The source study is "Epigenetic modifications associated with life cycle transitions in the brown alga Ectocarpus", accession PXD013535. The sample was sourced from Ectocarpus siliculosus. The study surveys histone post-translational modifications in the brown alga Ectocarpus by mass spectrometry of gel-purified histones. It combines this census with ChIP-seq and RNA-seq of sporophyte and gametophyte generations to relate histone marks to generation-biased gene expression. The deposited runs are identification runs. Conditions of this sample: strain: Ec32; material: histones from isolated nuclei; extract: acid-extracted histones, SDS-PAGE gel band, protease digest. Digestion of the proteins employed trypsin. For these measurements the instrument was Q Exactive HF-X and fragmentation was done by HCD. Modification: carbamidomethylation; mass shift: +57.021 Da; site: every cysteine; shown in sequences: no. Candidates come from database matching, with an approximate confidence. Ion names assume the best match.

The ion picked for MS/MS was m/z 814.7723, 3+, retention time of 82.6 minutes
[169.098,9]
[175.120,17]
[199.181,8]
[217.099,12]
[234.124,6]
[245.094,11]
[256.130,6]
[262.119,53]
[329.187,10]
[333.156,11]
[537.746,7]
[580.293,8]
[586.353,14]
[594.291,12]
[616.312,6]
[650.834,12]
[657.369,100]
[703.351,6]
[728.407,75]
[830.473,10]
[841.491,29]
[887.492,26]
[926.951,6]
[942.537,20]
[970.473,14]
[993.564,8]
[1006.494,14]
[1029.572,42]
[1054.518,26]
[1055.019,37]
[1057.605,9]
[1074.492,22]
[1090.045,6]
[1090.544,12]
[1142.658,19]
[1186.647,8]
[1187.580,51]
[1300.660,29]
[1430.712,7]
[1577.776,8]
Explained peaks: 175.120 -> y1, 657.369 -> y6, 329.187 -> y6++, 728.407 -> y7, 841.491 -> y8, 942.537 -> y9, 1029.572 -> y10, 1142.658 -> y11, 616.312 -> b6, 1074.492 -> b11, 537.746 -> b11++, 1187.580 -> b12, 594.291 -> b12++, 1300.660 -> b13, 650.834 -> b13++, 169.098 -> internal-AP
Top hit: KAMDGLGTNEGLIISTLAPLSNAR, strong, 90%
PTMs: none
Precursor mass error: +0.1 ppm
Matched intensity: 58%
Bond coverage: 10 of 23
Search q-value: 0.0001
Protein: Annexin (Esi_0133_0048, D7FJE4)
Location: 458-481
Protein's organism: Ectocarpus siliculosus
Precursor neutral mass: 2441.295 Da